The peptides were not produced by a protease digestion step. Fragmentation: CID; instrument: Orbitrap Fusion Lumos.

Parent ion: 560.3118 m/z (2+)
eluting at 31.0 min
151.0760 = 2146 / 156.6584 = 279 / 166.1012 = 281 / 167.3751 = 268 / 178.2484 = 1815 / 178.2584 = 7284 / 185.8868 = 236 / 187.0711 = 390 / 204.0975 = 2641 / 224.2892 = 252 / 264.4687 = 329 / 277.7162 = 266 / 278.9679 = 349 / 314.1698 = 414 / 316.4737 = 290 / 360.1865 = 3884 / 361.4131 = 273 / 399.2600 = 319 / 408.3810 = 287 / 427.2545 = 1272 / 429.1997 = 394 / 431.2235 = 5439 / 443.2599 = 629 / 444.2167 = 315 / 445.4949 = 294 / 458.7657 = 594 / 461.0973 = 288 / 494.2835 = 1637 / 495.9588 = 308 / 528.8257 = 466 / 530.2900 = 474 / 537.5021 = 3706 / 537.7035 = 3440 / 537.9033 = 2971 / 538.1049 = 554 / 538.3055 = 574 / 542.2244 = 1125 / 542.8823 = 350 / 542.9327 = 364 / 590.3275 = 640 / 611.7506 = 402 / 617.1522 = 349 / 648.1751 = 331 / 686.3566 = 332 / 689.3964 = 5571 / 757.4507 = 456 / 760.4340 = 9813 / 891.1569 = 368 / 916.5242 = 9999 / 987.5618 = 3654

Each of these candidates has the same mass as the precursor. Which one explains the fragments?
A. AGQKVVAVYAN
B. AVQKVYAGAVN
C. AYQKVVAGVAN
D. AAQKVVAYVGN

Choice C, AYQKVVAGVAN. The counts of b and y ions that match are 5 for A, 6 for B, 13 for C and 2 for D.

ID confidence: near certain, 99%
Matched peaks: b9 916.5242; b7 760.4340; b6 689.3964; y5 431.2235; y4 360.1865; b10 987.5618; y2 204.0975; b10++ 494.2835; b5 590.3275; y9++ 443.2599; b9++ 458.7657; y6 530.2900; y8 757.4507; y2-NH3 187.0711